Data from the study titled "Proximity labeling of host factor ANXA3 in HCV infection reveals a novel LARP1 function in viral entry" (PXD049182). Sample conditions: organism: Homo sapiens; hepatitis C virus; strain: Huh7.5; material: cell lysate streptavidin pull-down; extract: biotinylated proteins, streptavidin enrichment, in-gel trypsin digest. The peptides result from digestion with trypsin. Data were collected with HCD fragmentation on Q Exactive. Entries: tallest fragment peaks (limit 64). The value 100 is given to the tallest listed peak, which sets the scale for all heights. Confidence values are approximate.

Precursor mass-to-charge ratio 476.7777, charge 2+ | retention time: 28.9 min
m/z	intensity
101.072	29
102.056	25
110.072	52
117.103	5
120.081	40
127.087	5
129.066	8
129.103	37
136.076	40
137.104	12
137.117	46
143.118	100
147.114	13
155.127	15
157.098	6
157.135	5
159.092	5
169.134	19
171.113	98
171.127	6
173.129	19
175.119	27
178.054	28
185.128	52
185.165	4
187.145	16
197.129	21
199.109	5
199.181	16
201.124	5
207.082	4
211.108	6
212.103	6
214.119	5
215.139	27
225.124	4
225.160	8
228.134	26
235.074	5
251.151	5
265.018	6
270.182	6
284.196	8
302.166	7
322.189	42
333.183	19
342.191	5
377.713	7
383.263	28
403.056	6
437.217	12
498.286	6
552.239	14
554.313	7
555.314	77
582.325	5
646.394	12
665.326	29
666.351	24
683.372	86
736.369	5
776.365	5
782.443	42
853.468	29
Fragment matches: y1 +R[Label:13C(6)15N(4)] 185.128, y2 +V 284.196, y3 +V 383.263, y4 +D 498.286, y5 +G 555.314, y6 +Q 683.372, y6^2 342.191, y7 +V 782.443, y8 +A 853.468, b2 +VA 171.113, b3 +V 270.182, y6-17 666.351, y6-18^2 333.183, a2 143.118, int. VQ 228.134, immonium Q 101.072
Peptide candidates:
  VAVQGDVVR[Label:13C(6)15N(4)], probability 0.99
Theoretical neutral mass: 951.5377 Da | Explained intensity: 47% | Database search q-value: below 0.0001 | Protein: Bifunctional glutamate/proline--tRNA ligase (EPRS1, P07814)